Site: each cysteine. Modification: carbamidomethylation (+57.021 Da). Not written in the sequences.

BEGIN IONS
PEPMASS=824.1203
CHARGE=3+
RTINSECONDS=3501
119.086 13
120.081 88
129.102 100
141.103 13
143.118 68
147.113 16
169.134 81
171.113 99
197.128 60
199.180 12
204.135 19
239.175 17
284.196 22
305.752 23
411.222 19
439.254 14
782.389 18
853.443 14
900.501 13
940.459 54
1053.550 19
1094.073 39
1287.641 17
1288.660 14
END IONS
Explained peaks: 147.113 y1, 411.222 y3, 782.389 y6, 940.459 y8, 1053.550 y9, 1287.641 y11, 1094.073 y19^2+, 171.113 b2, 284.196 b3, 129.102 y1-H2O, 143.118 a2, 169.134 internal-PV-CO, 197.128 internal-PV, 439.254 internal-PVLE, 120.081 immonium F
Best candidate: GLLPVLESFKVSFLSALEEYTK
Reliability: very likely
Mods: none | Molecular formula: C117H184N24O34 | Explained intensity: 84% | Precursor neutral mass: 2469.339 Da | Order not fixed by the main ion series: G1-L2, P4-V11, S12-F13, S15-A16, L17-E19, Y20-T21

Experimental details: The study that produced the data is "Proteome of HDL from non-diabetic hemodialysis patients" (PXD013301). Sample origin: Homo sapiens. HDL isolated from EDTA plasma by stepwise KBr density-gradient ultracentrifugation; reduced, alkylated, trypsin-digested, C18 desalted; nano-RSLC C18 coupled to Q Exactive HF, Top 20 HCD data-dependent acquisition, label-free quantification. The sample: material: HDL from plasma; clinical group: hemodialysis, non-diabetic. Digestion: trypsin.